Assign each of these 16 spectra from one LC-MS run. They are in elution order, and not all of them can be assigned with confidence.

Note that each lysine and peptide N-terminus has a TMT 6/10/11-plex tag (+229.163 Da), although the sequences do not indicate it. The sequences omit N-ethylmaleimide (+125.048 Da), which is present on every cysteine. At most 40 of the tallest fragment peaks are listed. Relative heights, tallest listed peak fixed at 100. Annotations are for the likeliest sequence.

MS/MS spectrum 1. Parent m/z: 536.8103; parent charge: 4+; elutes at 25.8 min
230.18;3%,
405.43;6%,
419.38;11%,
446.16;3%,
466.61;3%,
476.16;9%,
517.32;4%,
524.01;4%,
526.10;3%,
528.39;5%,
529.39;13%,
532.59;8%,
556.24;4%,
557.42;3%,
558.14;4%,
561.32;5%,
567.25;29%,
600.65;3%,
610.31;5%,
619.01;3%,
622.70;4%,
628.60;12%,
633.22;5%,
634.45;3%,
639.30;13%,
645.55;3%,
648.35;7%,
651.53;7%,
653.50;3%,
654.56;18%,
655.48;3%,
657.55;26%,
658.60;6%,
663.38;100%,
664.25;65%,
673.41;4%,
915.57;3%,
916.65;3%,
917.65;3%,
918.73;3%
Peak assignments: no ion series assigned
Top candidate: unknown

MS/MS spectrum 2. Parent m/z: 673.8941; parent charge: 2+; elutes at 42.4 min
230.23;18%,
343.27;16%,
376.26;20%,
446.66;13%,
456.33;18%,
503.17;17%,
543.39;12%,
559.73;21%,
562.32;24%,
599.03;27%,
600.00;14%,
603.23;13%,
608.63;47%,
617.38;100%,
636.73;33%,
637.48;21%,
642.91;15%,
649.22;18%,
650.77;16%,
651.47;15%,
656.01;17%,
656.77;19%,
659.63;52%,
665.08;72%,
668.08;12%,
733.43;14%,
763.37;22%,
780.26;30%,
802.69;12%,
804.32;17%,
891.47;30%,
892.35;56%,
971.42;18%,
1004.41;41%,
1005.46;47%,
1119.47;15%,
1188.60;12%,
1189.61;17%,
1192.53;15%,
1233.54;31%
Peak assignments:
  376.26 y1 +K
  733.43 y3 +CE
  804.32 y4 +A
  891.47 y5 +S
  446.66 y5^2
  1004.41 y6 +L
  503.17 y6^2
  343.27 b1 +I
  456.33 b2 +L
  543.39 b3 +S
  971.42 b6 +ACE
  665.08 precursor-18^2
Top candidate: ILSACEK - 0.70 / something else - 0.30

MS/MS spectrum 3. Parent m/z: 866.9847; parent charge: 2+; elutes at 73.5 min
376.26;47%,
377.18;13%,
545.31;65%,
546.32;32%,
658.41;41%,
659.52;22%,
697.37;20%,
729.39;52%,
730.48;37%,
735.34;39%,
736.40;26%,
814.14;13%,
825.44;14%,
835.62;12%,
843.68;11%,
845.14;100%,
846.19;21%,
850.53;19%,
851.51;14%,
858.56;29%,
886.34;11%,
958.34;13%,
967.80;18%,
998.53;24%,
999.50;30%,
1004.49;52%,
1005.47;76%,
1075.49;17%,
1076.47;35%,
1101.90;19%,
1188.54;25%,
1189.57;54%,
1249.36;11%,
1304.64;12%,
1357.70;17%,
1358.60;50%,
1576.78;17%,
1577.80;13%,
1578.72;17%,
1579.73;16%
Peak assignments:
  376.26 y1 +K
  735.34 y4 +MLD
  850.53 y5 +D
  1004.49 y7 +PG
  1075.49 y8 +A
  1188.54 y9 +I
  545.31 b3 +SLD
  658.41 b4 +I
  729.39 b5 +A
  998.53 b8 +PGD
  1357.70 b11 +MLD
  377.18 y1 13C
  546.32 b3 13C
  659.52 b4 13C
Top candidate: SLDIAPGDMLDK - 0.99
Precursor error: +3.8 ppm

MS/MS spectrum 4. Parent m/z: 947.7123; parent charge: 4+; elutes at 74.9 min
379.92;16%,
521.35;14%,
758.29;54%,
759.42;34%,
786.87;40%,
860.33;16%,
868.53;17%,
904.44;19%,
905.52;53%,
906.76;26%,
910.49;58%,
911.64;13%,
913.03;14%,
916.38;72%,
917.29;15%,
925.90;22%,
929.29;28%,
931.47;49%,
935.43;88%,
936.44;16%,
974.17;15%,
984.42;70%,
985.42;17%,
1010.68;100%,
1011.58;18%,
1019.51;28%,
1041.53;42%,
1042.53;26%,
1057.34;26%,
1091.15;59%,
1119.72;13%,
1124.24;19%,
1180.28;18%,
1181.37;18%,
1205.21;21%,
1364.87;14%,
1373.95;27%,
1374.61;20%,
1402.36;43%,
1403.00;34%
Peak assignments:
  1403.00 y24^2
  984.42 b6
  935.43 b15^2
  1402.36 b24^2
Top candidate: MQPPDWLSHSSSSTVEIESTSSSIMFSDEK - 0.60 / something else - 0.40

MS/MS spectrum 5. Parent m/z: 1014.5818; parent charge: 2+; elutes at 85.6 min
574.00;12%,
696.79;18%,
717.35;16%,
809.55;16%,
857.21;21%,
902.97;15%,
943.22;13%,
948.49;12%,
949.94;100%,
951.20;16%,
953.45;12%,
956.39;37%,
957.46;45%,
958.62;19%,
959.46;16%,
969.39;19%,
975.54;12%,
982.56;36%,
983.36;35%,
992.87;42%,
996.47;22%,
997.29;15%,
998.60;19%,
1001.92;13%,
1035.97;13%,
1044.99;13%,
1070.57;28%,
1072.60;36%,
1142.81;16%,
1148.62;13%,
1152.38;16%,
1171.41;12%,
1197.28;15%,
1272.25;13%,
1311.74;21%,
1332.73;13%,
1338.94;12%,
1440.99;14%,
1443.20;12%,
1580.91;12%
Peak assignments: no ion series assigned
Top candidate: unidentified

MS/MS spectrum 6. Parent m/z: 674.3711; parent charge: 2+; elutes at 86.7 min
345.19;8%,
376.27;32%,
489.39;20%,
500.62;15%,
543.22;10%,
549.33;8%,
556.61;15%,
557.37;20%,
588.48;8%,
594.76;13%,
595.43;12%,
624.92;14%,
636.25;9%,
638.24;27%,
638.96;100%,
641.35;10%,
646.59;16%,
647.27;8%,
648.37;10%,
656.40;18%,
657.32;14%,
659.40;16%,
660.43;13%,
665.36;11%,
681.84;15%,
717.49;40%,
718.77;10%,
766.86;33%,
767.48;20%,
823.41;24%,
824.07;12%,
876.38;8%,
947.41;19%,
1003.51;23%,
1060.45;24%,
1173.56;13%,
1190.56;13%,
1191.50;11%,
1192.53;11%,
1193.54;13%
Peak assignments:
  1003.51 y8
  345.19 b1 +D
  549.33 b3 +GF
  648.37 b4 +V
  876.38 b5 +C
  947.41 b6 +A
  1060.45 b7 +L
  1173.56 b8 +L
  665.36 precursor-18^2
Top candidate: DGFVCALLR - 0.90
Precursor error: +4.2 ppm
Protein match: Protein THEM6 (Them6, Q80ZW2)

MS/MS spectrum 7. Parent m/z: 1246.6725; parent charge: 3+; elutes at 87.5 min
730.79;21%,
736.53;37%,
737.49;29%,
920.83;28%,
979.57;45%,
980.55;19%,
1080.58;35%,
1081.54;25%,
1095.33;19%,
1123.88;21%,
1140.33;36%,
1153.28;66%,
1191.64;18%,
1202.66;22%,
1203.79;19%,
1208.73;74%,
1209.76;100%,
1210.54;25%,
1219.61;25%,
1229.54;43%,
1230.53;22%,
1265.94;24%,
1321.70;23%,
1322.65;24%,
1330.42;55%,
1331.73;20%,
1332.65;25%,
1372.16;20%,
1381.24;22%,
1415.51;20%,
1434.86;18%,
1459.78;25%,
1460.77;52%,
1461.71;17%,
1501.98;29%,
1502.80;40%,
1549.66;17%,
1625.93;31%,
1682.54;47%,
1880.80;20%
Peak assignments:
  979.57 y6
  1080.58 y7 +T
  1208.73 y8 +Q
  1321.70 y9 +I
  1434.86 y10 +L
  1140.33 y18^2
  1501.98 y25^2
  736.53 b4
  1202.66 b9
  1331.73 b10 +E
  1459.78 b11 +Q
  1095.33 b18^2
  1265.94 b21^2 +DLI
  1191.64 y8-17
  980.55 y6 13C
  1081.54 y7 13C
  1203.79 b9 13C
Top candidate: QHLQPGAQLEQPTSISEDDLIQTSFQQLK - 0.90
Precursor error: +7.5 ppm
Protein match: Telomerase protein component 1 (Tep1, P97499)

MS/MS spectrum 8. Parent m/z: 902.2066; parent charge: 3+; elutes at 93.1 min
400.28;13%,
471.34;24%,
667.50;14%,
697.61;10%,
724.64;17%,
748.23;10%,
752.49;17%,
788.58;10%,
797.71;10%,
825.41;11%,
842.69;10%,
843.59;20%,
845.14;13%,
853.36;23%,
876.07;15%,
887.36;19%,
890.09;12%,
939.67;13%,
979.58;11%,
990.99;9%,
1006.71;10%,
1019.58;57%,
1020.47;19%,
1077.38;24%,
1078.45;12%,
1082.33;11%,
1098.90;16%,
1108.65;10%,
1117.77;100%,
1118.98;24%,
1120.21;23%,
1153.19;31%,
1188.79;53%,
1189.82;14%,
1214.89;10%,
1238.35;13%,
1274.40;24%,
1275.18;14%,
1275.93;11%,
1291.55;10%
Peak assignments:
  1077.38 y10
  843.59 y16^2
  990.99 y19^2 +PVV
  1117.77 y22^2 +PVG
  1153.19 y23^2 +A
  1188.79 y24^2 +A
  400.28 b2 +VA
  471.34 b3 +A
  667.50 b5 +PV
  724.64 b6 +G
  1019.58 b9 or y20^2
  1078.45 y10 13C
Top candidate: VAAPVGPVVPTPTVLPMGAPVPRPR - 0.90
Precursor error: +5.7 ppm
Protein match: Splicing factor 3B subunit 2 (Sf3b2, Q3UJB0)

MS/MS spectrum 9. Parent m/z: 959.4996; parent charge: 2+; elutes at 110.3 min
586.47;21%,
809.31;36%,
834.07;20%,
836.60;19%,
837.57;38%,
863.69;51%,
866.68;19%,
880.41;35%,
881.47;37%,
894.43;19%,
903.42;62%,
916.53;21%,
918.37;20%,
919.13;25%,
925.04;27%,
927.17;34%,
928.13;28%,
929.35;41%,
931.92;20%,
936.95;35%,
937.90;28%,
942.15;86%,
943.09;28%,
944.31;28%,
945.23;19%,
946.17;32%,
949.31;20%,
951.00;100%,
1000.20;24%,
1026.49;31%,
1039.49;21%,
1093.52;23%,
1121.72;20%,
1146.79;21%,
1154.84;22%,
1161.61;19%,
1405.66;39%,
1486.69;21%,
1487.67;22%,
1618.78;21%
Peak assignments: no ion series assigned
Top candidate: unidentified

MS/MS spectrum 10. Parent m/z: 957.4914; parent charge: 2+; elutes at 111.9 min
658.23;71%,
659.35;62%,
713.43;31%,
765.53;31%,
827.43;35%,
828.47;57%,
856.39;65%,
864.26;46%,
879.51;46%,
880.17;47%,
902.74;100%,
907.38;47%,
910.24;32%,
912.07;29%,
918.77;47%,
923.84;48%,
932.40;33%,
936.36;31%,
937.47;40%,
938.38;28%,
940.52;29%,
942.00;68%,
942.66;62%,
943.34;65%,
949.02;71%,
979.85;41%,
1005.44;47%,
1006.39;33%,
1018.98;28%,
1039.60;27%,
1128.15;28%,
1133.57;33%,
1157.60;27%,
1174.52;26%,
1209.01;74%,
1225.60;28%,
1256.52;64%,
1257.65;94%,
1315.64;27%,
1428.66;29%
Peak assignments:
  658.23 y5
  713.43 b4
  1256.52 b8
Top candidate: EQLLSICDAALCR - 0.60 / something else - 0.40

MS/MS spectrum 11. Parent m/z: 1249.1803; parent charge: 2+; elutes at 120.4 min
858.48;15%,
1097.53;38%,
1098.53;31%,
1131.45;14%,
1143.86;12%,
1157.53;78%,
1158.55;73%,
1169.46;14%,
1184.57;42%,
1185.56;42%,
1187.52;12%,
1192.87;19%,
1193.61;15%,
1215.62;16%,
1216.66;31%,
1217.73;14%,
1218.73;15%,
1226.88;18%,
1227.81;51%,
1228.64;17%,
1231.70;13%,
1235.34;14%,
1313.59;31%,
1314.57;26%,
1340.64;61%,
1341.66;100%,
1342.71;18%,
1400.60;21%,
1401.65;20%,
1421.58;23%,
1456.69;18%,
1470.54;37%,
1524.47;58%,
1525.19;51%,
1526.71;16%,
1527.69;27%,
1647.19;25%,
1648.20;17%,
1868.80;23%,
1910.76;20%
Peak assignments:
  1097.53 y11
  1184.57 y12 +S
  1340.64 y14 +GV
  1526.71 y16 +AD
  858.48 b5
  1157.53 b8 +IAD
  1313.59 b10 +GV
  1400.60 b11 +S
  1098.53 y11 13C
  1314.57 b10 13C
  1401.65 b11 13C
Top candidate: TLSVCIADGVSPGMSGAPLVLR - 0.60 / something else - 0.40

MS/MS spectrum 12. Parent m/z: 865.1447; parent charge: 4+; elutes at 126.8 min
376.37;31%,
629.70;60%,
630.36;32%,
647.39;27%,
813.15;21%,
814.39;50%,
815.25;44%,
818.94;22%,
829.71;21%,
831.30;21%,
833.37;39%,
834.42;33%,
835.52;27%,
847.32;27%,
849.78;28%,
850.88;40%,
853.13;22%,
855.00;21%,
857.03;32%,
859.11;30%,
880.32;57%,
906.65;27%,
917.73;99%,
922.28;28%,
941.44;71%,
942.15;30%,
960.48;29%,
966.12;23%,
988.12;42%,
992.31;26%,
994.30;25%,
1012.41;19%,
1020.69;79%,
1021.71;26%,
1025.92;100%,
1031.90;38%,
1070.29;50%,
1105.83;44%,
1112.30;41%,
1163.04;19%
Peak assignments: no ion series assigned
Top candidate: no peptide assigned

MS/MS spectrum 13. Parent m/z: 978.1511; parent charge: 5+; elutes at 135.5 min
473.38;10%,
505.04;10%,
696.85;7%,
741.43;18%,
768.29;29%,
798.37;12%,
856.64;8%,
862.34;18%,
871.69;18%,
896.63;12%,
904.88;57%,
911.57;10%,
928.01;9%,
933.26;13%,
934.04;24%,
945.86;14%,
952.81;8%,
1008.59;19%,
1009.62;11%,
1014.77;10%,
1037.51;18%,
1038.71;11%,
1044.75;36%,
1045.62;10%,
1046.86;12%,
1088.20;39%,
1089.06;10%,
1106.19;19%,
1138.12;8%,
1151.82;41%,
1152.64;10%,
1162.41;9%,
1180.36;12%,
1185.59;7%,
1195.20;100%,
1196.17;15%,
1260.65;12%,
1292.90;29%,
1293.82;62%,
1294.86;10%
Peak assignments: no ion series assigned
Top candidate: unassigned

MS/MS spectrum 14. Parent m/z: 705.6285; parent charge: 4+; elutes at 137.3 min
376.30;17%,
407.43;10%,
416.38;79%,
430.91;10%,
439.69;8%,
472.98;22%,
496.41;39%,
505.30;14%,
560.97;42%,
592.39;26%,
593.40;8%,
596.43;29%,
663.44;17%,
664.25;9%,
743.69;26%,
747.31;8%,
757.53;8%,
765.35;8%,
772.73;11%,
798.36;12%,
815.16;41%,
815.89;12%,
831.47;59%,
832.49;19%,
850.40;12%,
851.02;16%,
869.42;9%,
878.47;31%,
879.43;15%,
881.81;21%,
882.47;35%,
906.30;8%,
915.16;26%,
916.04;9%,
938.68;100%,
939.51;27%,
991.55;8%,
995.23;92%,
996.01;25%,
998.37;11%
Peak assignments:
  376.30 y1 +K
  505.30 y2 +E
  592.39 y3 +S
  663.44 y4 +A
  831.47 y6 +PA
  416.38 y6^2
  472.98 y7^2 +I
  757.53 y11^2
  815.16 y12^2 +D
  850.40 y13^2 +A
  915.16 y14^2 +E
  765.35 b5
  878.47 b6 +I
  439.69 b6^2
  991.55 b7 +L
  496.41 b7^2
  560.97 b8^2 +E
  881.81 b13^2
  938.68 b14^2 +L
  995.23 b15^2 +I
  747.31 b5-18
  664.25 y4 13C
  832.49 y6 13C
  879.43 b6 13C
Top candidate: VYEGSILEADCDILIPAASEK - 0.99
Precursor error: +4.7 ppm
Protein match: Glutamate dehydrogenase 1, mitochondrial (Glud1, P26443)

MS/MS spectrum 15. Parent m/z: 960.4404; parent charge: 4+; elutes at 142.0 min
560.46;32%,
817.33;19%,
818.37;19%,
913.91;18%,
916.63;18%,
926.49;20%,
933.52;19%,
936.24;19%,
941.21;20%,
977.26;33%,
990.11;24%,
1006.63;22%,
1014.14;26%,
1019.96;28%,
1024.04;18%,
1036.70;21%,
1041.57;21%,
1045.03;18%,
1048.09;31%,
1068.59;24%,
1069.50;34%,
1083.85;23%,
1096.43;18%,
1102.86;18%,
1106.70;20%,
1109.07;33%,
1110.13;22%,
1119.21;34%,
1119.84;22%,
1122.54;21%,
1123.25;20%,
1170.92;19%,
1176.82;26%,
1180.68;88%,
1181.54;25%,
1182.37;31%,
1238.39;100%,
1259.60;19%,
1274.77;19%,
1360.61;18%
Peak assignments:
  933.52 y7
  1176.82 y9 +WG
  1045.03 y17^2
  1180.68 y20^2 +PSS
  1238.39 y21^2 +D
  1360.61 y24^2 +SSA
  1006.63 b8
  1119.84 b9 +L
  1083.85 b19^2
  1119.21 b20^2 +A
  1123.25 y19-18^2
Top candidate: SIFSGIDGLSSADPSSDWNAPAEEWGNWVDEDR - 0.90
Precursor error: +2.4 ppm
Protein match: Metadherin (Mtdh, F6QHD1)

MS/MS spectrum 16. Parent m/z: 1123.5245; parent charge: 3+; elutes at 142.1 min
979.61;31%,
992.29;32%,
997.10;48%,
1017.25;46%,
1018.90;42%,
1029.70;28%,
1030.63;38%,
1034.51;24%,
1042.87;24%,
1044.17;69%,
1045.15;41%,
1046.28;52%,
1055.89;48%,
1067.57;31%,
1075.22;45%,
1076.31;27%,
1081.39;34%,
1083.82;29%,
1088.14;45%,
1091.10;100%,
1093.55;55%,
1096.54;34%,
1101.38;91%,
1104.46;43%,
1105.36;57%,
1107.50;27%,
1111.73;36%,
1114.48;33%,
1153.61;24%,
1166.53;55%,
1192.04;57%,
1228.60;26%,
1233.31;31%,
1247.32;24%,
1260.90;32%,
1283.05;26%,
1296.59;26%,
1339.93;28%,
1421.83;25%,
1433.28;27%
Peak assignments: no ion series assigned
Top candidate: no peptide assigned

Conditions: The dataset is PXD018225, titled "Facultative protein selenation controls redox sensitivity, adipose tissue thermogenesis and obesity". The origin of the sample is Mus musculus. The study developed a mass spectrometric method to detect selenium incorporated into proteins in place of sulfur, focusing on thermogenic adipose tissue in mice. It examined facultative selenocysteine incorporation at cysteine sites such as UCP1 C253 and the effect of dietary selenium supplementation. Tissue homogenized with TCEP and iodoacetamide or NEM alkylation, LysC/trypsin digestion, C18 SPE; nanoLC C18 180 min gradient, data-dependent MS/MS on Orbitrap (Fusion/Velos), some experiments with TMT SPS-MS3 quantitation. Digestion protease: trypsin. Instrument: LTQ Orbitrap Velos, CID. The fragment scans are low resolution (about ±0.5 m/z).